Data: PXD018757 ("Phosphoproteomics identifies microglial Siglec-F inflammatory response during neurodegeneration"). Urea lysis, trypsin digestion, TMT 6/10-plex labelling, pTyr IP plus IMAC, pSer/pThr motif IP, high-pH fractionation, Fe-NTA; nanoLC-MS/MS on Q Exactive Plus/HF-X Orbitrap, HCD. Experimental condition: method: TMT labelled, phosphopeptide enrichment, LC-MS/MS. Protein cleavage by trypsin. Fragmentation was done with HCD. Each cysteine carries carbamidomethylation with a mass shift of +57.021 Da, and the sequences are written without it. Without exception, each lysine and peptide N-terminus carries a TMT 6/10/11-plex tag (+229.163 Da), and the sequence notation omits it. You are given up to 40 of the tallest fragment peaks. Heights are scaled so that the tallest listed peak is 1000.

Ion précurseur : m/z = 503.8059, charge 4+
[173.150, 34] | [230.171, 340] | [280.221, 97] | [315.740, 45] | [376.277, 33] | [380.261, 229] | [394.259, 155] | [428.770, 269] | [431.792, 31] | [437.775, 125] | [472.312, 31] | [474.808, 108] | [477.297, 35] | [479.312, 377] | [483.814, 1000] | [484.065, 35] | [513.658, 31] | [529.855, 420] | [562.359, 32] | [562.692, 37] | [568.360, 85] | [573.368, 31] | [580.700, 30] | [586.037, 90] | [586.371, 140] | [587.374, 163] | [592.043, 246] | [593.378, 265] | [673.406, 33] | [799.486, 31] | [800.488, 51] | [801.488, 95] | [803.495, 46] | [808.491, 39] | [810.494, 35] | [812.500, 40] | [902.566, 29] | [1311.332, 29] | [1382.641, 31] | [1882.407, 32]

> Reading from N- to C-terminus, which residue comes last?
That is lysine (K).

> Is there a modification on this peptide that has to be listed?
Yes, report phosphorylation on S4.

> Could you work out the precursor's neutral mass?
Evaluating 4 × (m/z − 1.00728) gives 2011.194 Da.

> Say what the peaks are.
230.171 whole tag, 376.277 y1, 394.259 b3++, 428.770 b4-H3PO4++, 431.792 y3++, 472.312 y4-H2O++, 477.297 b5-H3PO4++, 479.312 precursor-H3PO4++++, 529.855 y5++

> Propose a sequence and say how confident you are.
KAES[+79.9663]PVKEK
Assignment confidence: 98%

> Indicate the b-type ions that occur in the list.
b3.

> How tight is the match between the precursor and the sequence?
By calculation the m/z is 503.8045, which means an error of +2.7 ppm.